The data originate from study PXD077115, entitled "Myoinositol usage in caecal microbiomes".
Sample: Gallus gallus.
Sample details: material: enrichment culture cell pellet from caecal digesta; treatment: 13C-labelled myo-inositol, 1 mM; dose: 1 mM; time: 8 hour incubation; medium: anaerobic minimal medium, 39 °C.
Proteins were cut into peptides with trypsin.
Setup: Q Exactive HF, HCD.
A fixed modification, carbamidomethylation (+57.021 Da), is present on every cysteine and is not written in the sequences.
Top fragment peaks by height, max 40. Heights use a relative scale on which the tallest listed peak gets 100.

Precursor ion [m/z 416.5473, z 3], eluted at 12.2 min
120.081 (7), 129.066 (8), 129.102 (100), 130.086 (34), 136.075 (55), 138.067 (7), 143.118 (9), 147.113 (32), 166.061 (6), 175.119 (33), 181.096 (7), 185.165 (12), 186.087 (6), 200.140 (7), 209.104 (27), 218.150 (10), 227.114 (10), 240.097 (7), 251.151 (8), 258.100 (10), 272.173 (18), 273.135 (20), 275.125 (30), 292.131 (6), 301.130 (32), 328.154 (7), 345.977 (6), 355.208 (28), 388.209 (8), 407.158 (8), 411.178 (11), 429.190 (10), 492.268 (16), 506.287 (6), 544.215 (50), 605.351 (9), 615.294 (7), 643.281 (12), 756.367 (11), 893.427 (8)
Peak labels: 147.113 is y1, 218.150 is y2, 355.208 is y3, 492.268 is y4, 605.351 is y5, 301.130 is b2, 429.190 is b3, 544.215 is b4, 643.281 is b5, 756.367 is b6, 893.427 is b7, 129.102 is y1-H2O, 130.086 is y1-NH3, 200.140 is y2-H2O, 411.178 is b3-H2O, 273.135 is a2, 209.104 is int HA, 251.151 is int LH, 275.125 is int HH, 292.131 is int YQ, 388.209 is int LHH, 407.158 is int YQD, 136.075 is immonium Y
First choice: HYQDVLHHAK, 0.99
Monoisotopic mass: 1246.6207 Da
Precursor mass error: -0.5 ppm
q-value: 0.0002
Organism: Gallus gallus
Neutral mass: 1246.620 Da